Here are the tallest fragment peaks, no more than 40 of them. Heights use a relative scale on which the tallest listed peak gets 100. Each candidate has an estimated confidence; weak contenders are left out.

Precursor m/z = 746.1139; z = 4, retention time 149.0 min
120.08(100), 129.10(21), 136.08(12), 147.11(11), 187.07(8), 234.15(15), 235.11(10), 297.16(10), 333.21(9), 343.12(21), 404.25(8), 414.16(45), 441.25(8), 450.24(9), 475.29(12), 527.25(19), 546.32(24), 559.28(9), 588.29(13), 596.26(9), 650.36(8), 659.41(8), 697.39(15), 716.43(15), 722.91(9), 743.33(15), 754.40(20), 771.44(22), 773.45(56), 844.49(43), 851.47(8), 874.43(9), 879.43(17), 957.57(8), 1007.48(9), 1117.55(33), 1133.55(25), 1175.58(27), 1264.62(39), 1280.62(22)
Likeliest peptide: DASDMVQFINSILDGTVPAQGGDSIFQR 60%
Precursor neutral mass: 2980.426 Da
Labelled peaks: 120.08 imm(F) | 187.07 b2 | 297.16 internal PAQ | 450.24 y3 | 588.29 y11++ | 650.36 y5 | 879.43 y8 | 1007.48 y9 | 1175.58 y11

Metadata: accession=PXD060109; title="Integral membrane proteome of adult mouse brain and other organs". Species sampled: Mus musculus. Enzyme: trypsin.